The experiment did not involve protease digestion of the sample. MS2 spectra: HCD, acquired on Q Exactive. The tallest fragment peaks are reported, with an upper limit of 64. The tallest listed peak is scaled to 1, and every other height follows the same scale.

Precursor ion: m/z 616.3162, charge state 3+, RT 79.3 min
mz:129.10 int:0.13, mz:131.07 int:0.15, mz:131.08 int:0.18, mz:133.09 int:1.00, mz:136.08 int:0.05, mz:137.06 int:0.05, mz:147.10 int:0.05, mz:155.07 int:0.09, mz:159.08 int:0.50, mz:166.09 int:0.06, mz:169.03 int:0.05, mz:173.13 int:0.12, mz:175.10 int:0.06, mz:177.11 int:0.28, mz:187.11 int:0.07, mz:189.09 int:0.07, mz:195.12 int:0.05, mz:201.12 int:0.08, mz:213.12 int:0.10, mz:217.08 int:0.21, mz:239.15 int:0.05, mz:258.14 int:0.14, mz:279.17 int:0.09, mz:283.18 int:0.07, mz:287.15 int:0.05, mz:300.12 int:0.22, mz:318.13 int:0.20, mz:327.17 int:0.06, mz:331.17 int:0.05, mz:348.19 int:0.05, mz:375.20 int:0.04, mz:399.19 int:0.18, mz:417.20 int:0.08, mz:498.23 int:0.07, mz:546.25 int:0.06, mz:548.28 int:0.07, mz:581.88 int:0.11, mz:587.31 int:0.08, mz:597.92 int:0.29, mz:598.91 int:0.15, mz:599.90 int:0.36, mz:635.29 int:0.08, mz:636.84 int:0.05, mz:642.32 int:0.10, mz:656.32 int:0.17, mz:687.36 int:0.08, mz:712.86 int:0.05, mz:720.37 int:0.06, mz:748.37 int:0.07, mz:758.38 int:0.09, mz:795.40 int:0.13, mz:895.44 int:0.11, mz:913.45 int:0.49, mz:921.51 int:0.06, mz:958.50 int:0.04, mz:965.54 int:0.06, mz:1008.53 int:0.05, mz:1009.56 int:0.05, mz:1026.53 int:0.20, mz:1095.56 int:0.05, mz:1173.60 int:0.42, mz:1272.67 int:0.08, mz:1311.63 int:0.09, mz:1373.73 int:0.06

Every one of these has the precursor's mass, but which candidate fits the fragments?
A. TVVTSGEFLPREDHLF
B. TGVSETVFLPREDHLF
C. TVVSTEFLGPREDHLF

B, that is, TGVSETVFLPREDHLF.

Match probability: 99%
Interpreted peaks: 166.09 y1 | 279.17 y2 | 913.45 y7 | 1026.53 y8 | 1173.60 y9 | 587.31 y9 2+ | 1272.67 y10 | 636.84 y10 2+ | 1373.73 y11 | 687.36 y11 2+ | 795.40 y13 2+ | 159.08 b2 | 258.14 b3 | 895.44 y7-H2O | 1008.53 y8-H2O | 327.17 b4-H2O | 656.32 b7-H2O | 131.08 a2 | 300.12 int. SET-H2O | 318.13 int. SET | 348.19 int. TVF | 417.20 int. VSET | 498.23 int. PRED | 635.29 int. PREDH